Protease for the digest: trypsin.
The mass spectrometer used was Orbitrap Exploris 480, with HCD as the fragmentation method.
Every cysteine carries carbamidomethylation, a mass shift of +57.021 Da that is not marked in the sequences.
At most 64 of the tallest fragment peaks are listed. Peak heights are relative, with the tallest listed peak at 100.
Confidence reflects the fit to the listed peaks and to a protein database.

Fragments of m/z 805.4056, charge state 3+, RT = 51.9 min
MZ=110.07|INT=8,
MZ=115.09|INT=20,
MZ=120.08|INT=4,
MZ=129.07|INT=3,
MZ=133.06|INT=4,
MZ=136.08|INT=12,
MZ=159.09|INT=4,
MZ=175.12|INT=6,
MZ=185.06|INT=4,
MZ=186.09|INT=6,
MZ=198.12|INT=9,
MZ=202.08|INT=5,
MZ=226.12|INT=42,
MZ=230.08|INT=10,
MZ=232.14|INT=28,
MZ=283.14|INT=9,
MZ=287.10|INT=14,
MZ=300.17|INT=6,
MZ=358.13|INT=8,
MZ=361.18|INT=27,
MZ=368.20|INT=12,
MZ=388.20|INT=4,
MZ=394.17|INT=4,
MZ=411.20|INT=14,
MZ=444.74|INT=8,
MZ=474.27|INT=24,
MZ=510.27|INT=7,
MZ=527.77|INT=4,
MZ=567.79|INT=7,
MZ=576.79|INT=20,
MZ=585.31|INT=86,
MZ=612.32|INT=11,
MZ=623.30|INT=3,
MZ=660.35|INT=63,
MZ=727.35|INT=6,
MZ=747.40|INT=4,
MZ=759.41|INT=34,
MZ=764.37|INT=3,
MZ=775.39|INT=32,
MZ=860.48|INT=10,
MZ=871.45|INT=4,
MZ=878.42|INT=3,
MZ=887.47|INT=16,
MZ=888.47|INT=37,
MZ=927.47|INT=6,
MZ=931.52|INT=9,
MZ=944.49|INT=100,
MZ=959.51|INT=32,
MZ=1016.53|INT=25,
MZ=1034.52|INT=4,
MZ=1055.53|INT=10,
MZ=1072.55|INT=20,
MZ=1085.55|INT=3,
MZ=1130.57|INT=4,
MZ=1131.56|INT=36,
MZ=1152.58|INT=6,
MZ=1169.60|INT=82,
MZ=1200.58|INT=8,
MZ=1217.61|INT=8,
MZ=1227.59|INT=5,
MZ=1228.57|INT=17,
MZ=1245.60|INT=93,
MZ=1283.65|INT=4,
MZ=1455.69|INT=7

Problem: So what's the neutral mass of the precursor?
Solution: Using (m/z − 1.00728) × 3, the mass is 2413.195 Da.

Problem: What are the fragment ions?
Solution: 175.12 [y(1) +R], 232.14 [y(2) +G], 361.18 [y(3) +E], 474.27 [y(4) +I], 660.35 [y(5) +W], 759.41 [y(6) +V], 887.47 [y(7) +Q], 944.49 [y(8) +G], 1072.55 [y(9) +Q], 1169.60 [y(10) +P], 585.31 [y(10)(2+)], 1283.65 [y(11) +N], 1455.69 [y(13) +GN(deam)], 368.20 [b(3) +NPR], 612.32 [b(5) +PF], 775.39 [b(6) +Y], 388.20 [b(6)(2+)], 888.47 [b(7) +L], 444.74 [b(7)(2+)], 959.51 [b(8) +A], 1016.53 [b(9) +G], 1131.56 [b(10) +N(deam)], 1245.60 [b(11) +N], 623.30 [b(11)(2+)], 764.37 [b(14)(2+) +PQG], 927.47 [y(8)-NH3], 1055.53 [y(9)-NH3], 527.77 [y(9)-H2O(2+)], 1152.58 [y(10)-NH3], 576.79 [y(10)-NH3(2+)], 871.45 [b(7)-NH3], 1227.59 [b(11)-H2O], 1228.57 [b(11)-NH3], 727.35 [b(13)-NH3(2+)], 747.40 [a(6)], 860.48 [a(7)], 931.52 [a(8)], 1217.61 [a(11)], 129.07 [int. AG], 186.09 [int. QG], 198.12 [int. PQ-CO], 202.08 [int. N(deam)N-CO], 226.12 [int. PQ], 230.08 [int. N(deam)N], 283.14 [int. PQG], 287.10 [int. GN(deam)N], 358.13 [int. AGN(deam)N], 411.20 [int. PQGQ], 510.27 [int. PQGQV], 120.08 [Imm-F], 136.08 [Imm-Y], 159.09 [Imm-W]

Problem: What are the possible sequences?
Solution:
- NPRPFYLAGN(deam)NPQGQVWIEGR, probability 90%
- NPRPFYLAGNN(deam)PQGQVWIEGR, probability 5%
Too few site-determining ions to place the modification firmly.

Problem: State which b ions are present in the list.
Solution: b3, b5, b6, b7, b8, b9, b10, b11 and b14.

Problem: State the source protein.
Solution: Cruciferin BnC1 (BnC1, P33523, Brassica napus), residues 214 to 234 (shared; other genes: 8).